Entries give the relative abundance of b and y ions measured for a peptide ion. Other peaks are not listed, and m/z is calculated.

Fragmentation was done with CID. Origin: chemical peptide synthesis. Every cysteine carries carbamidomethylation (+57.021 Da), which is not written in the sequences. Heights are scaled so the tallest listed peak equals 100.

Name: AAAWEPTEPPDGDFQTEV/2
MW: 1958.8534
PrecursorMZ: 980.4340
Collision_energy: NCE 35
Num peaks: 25
348.1765 1 y(3)
400.1979 6 b(4)
476.2351 2 y(4)
529.2405 22 b(5)
623.3035 2 y(5)
626.2933 1 b(6)
727.3409 2 b(7)
738.3304 2 y(6)
795.3519 4 y(7)
856.3835 71 b(8)
910.3788 2 y(8)
953.4363 7 b(9)
1007.4316 1 y(9)
1050.4891 1 b(10)
1104.4844 100 y(10)
1165.5160 1 b(11)
1222.5375 1 b(12)
1233.5270 1 y(11)
1334.5747 1 y(12)
1337.5645 1 b(13)
1431.6274 5 y(13)
1484.6328 2 b(14)
1560.6700 2 y(14)
1612.6914 2 b(15)
1713.7391 3 b(16)

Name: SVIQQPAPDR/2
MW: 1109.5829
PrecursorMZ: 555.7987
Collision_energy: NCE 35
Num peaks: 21
175.1190 18 y(1)
187.1077 11 b(2)
278.1479 3 y(5)(2+)
290.1459 2 y(2)
300.1918 20 b(3)
342.1772 2 y(6)(2+)
387.1987 61 y(3)
406.2065 21 y(7)(2+)
428.2504 23 b(4)
458.2358 10 y(4)
462.7485 100 y(8)(2+)
512.2827 2 y(9)(2+)
555.2885 1 y(5)
556.3090 1 b(5)
653.3617 4 b(6)
683.3471 63 y(6)
724.3988 25 b(7)
811.4057 34 y(7)
821.4516 1 b(8)
924.4897 18 y(8)
936.4785 3 b(9)

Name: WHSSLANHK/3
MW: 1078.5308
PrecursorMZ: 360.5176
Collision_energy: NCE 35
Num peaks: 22
142.5895 2 y(2)(2+)
147.1128 69 y(1)
199.6110 8 y(3)(2+)
206.0924 1 b(3)(2+)
235.1295 24 y(4)(2+)
284.1717 12 y(2)
306.1505 5 b(5)(2+)
324.1455 31 b(2)
335.1876 5 y(6)(2+)
378.7036 51 y(7)(2+)
398.2146 47 y(3)
411.1775 3 b(3)
447.2330 100 y(8)(2+)
467.2199 11 b(8)(2+)
469.2518 75 y(4)
498.2096 11 b(4)
582.3358 4 y(5)
611.2936 11 b(5)
669.3679 2 y(6)
682.3307 1 b(6)
756.3999 1 y(7)
796.3737 1 b(7)

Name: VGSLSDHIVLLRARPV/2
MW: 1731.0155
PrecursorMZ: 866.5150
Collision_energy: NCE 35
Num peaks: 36
244.1292 1 b(3)
357.2133 1 b(4)
371.2401 1 y(3)
405.2112 1 b(8)(2+)
442.2773 2 y(4)
444.2453 1 b(5)
462.3111 1 y(8)(2+)
511.2875 1 b(10)(2+)
518.8531 1 y(9)(2+)
559.2722 3 b(6)
587.3826 100 y(10)(2+)
598.3784 1 y(5)
644.8961 2 y(11)(2+)
645.8801 1 b(12)(2+)
681.3986 1 b(13)(2+)
688.4120 1 y(12)(2+)
696.3311 6 b(7)
711.4624 1 y(6)
744.9541 2 y(13)(2+)
759.4492 19 b(14)(2+)
788.4701 3 y(14)(2+)
809.4152 7 b(8)
816.9808 23 y(15)(2+)
824.5465 2 y(7)
908.4836 3 b(9)
923.6149 5 y(8)
1021.5677 3 b(10)
1036.6990 3 y(9)
1134.6517 2 b(11)
1173.7578 6 y(10)
1288.7848 1 y(11)
1290.7528 1 b(12)
1361.7899 1 b(13)
1375.8169 1 y(12)
1488.9009 1 y(13)
1517.8911 1 b(14)

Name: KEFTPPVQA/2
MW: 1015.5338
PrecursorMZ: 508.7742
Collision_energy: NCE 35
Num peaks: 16
218.1135 10 y(2)
258.1448 6 b(2)
302.1605 1 b(5)(2+)
317.1819 1 y(3)
350.6869 3 b(6)(2+)
400.2211 8 b(7)(2+)
405.2133 4 b(3)
414.2347 5 y(4)
464.2504 100 b(8)(2+)
603.3137 2 b(5)
612.3351 3 y(6)
700.3665 1 b(6)
759.4036 1 y(7)
799.4349 31 b(7)
888.4462 1 y(8)
927.4935 1 b(8)

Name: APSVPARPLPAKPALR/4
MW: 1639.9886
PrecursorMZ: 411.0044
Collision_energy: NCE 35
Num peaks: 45
169.0972 7 b(2)
175.1190 1 y(1)
228.6501 7 y(4)(2+)
256.1292 1 b(3)
288.2030 1 y(2)
289.1921 1 y(8)(3+)
292.6976 1 y(5)(2+)
328.2161 1 y(6)(2+)
340.1979 1 b(7)(2+)
355.1976 1 b(4)
359.2401 1 y(3)
373.5768 1 y(10)(3+)
376.7425 1 y(7)(2+)
395.9083 2 b(12)(3+)
397.2558 1 y(11)(3+)
428.2592 1 b(13)(3+)
429.6067 29 y(12)(3+)
433.2845 1 y(8)(2+)
445.2664 1 b(9)(2+)
451.9382 1 b(14)(3+)
452.2504 1 b(5)
456.2929 8 y(4)
462.6295 4 y(13)(3+)
481.8109 1 y(9)(2+)
489.6329 1 b(15)(3+)
491.6402 100 y(14)(3+)
493.7927 2 b(10)(2+)
523.9911 46 y(15)(3+)
529.3113 4 b(11)(2+)
559.8615 1 y(10)(2+)
584.3879 1 y(5)
593.3588 2 b(12)(2+)
595.3800 1 y(11)(2+)
643.9064 12 y(12)(2+)
655.4250 1 y(6)
677.4037 1 b(14)(2+)
679.3886 1 b(7)
693.4406 1 y(13)(2+)
736.9567 1 y(14)(2+)
752.4777 1 y(7)
776.4413 1 b(8)
889.5254 1 b(9)
962.6146 1 y(9)
986.5782 1 b(10)
1057.6152 1 b(11)

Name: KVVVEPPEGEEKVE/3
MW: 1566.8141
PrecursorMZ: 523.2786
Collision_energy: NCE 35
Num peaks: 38
148.0604 1 y(1)
188.1155 1 y(3)(2+)
228.1707 1 b(2)
247.1288 3 y(2)
252.6368 1 y(4)(2+)
278.1787 1 b(5)(2+)
326.7050 12 b(6)(2+)
327.2391 12 b(3)
345.6689 21 y(6)(2+)
375.2238 11 y(3)
375.2314 11 b(7)(2+)
410.1902 1 y(7)(2+)
426.3075 26 b(4)
439.7527 25 b(8)(2+)
458.7166 16 y(8)(2+)
468.2635 10 b(9)(2+)
504.2664 26 y(4)
507.2429 100 y(9)(2+)
532.7848 6 b(10)(2+)
555.3501 85 b(5)
571.7642 11 y(10)(2+)
597.3060 3 b(11)(2+)
621.2985 4 y(11)(2+)
633.3090 11 y(5)
652.4028 20 b(6)
661.3535 15 b(12)(2+)
670.8326 3 y(12)(2+)
690.3304 44 y(6)
710.8878 89 b(13)(2+)
720.3668 3 y(13)(2+)
749.4556 1 b(7)
819.3730 10 y(7)
878.4982 15 b(8)
916.4258 6 y(8)
935.5197 2 b(9)
1013.4786 1 y(9)
1064.5623 1 b(10)
1193.6049 1 b(11)

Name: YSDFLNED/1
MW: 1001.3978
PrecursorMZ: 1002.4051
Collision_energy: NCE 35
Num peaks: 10
366.1296 4 b(3)
377.1303 4 y(3)
490.2144 17 y(4)
513.1980 6 b(4)
626.2820 47 b(5)
637.2828 9 y(5)
740.3250 40 b(6)
752.3098 8 y(6)
839.3417 1 y(7)
869.3676 100 b(7)

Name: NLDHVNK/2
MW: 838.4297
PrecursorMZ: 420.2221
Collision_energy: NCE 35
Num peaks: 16
147.1128 3 y(1)
228.1343 22 b(2)
249.1452 1 y(4)(2+)
261.1557 9 y(2)
290.1479 2 b(5)(2+)
306.6586 3 y(5)(2+)
343.1612 8 b(3)
347.1694 1 b(6)(2+)
360.2242 10 y(3)
363.2007 16 y(6)(2+)
480.2201 5 b(4)
497.2831 20 y(4)
579.2885 13 b(5)
612.3100 100 y(5)
693.3315 15 b(6)
725.3940 2 y(6)

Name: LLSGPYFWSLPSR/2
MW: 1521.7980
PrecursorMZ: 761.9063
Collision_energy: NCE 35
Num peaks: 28
227.1754 4 b(2)
262.1510 2 y(2)
314.2074 2 b(3)
359.2037 75 y(3)
371.2289 4 b(4)
373.2032 1 y(6)(2+)
468.2816 1 b(5)
472.2878 27 y(4)
528.2691 2 y(8)(2+)
559.3198 47 y(5)
576.7955 21 y(9)(2+)
605.3062 21 y(10)(2+)
631.3450 8 b(6)
648.8222 100 y(11)(2+)
705.3643 12 y(12)(2+)
745.3992 60 y(6)
778.4134 8 b(7)
892.4676 26 y(7)
964.4927 22 b(8)
1051.5248 13 b(9)
1055.5309 4 y(8)
1152.5836 35 y(9)
1164.6088 48 b(10)
1209.6051 20 y(10)
1261.6616 2 b(11)
1296.6372 43 y(11)
1348.6936 2 b(12)
1409.7212 1 y(12)

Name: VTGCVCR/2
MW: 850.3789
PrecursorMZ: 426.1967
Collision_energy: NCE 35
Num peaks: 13
175.1190 13 y(1)
201.1234 32 b(2)
258.1448 3 b(3)
326.1387 7 y(5)(2+)
335.1496 11 y(2)
376.6625 33 y(6)(2+)
418.1755 80 b(4)
434.2180 13 y(3)
517.2439 11 b(5)
594.2487 5 y(4)
651.2701 100 y(5)
677.2745 6 b(6)
752.3178 12 y(6)

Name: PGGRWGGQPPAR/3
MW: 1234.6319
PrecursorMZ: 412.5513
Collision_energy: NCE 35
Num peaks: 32
123.5817 1 y(2)(2+)
155.0815 2 b(2)
172.1080 1 y(3)(2+)
175.1190 3 y(1)
184.6057 1 b(4)(2+)
212.1030 1 b(3)
220.6344 14 y(4)(2+)
246.1561 1 y(2)
277.6453 1 b(5)(2+)
306.1561 1 b(6)(2+)
313.1745 1 y(6)(2+)
334.6668 1 b(7)(2+)
341.6852 1 y(7)(2+)
343.2088 28 y(3)
368.2041 3 b(4)
398.6961 47 b(8)(2+)
440.2616 58 y(4)
447.2225 4 b(9)(2+)
495.7488 1 b(10)(2+)
512.7754 2 y(9)(2+)
531.2674 4 b(11)(2+)
541.2861 19 y(10)(2+)
554.2834 2 b(5)
568.3202 2 y(5)
569.7969 100 y(11)(2+)
611.3049 2 b(6)
625.3416 1 y(6)
668.3263 3 b(7)
682.3631 1 y(7)
796.3849 7 b(8)
868.4424 1 y(8)
1024.5436 1 y(9)

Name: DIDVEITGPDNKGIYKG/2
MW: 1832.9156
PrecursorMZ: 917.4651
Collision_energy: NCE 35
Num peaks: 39
344.1452 29 b(3)
367.1976 13 y(3)
443.2137 11 b(4)
447.7376 1 y(8)(2+)
480.2816 2 y(4)
496.2640 1 y(9)(2+)
524.7747 1 y(10)(2+)
537.3031 13 y(5)
572.2562 32 b(5)
575.2986 6 y(11)(2+)
631.8406 9 y(12)(2+)
665.3981 7 y(6)
677.8279 1 b(13)(2+)
685.3403 18 b(6)
696.3619 12 y(13)(2+)
734.3699 2 b(14)(2+)
745.8961 50 y(14)(2+)
779.4410 61 y(7)
786.3880 21 b(7)
803.4096 22 y(15)(2+)
815.9016 4 b(15)(2+)
843.4094 13 b(8)
859.9516 52 y(16)(2+)
879.9491 6 b(16)(2+)
894.4680 4 y(8)
940.4622 1 b(9)
991.5208 40 y(9)
1048.5422 100 y(10)
1055.4891 7 b(10)
1149.5898 94 y(11)
1169.5321 1 b(11)
1262.6740 35 y(12)
1297.6271 2 b(12)
1354.6486 5 b(13)
1391.7166 23 y(13)
1467.7325 40 b(14)
1490.7849 2 y(14)
1605.8119 1 y(15)
1630.7959 16 b(15)

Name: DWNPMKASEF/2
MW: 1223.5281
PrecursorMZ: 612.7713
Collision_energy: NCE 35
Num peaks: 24
291.1501 1 y(5)(2+)
295.1288 19 y(2)
302.1135 43 b(2)
382.1609 4 y(3)
386.6760 1 b(6)(2+)
405.1967 1 y(7)(2+)
416.1565 25 b(3)
422.1945 1 b(7)(2+)
453.1980 14 y(4)
462.2182 11 y(8)(2+)
465.7105 11 b(8)(2+)
513.2092 2 b(4)
530.2318 20 b(9)(2+)
555.2579 4 y(9)(2+)
581.2930 8 y(5)
644.2497 8 b(5)
712.3334 2 y(6)
772.3447 10 b(6)
809.3862 100 y(7)
843.3818 11 b(7)
923.4291 52 y(8)
930.4138 31 b(8)
1059.4564 44 b(9)
1109.5084 1 y(9)